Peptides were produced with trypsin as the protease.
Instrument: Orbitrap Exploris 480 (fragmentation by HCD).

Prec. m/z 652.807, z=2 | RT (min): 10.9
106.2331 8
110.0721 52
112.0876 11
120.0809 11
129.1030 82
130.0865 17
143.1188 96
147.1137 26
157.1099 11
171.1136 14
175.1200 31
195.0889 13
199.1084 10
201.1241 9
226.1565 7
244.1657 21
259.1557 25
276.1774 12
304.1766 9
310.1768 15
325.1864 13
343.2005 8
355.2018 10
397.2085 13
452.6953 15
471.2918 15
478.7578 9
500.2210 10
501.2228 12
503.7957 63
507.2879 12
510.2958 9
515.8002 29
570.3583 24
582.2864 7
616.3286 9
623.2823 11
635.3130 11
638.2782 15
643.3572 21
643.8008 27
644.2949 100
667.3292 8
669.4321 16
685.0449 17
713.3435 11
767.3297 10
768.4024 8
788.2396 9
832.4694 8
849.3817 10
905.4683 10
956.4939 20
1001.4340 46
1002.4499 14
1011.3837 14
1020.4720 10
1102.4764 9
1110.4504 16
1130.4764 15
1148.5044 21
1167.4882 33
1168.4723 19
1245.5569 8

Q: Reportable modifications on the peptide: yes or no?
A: Nope.

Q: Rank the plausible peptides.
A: RFPHEMSGGMR, 0.99

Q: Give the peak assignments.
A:
ion	m/z
y1	175.1200
y6	638.2782
y7	767.3297
y8 2+	452.6953
y9	1001.4340
y9 2+	501.2228
y10	1148.5044
b2	304.1766
b5	667.3292
b9 2+	500.2210
b10	1130.4764
y1-H2O	157.1099
a2	276.1774
p-H2O 2+	643.8008
p-NH3 2+	644.2949
imm(H)	110.0721
imm(R-NH3)	112.0876
imm(F)	120.0809

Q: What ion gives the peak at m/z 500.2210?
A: m/z 500.2210 is identified as b9 2+, representing the first 9 residues (RFPHEMSGG), charge 2+.

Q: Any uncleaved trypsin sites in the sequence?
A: The count is 1, after R1.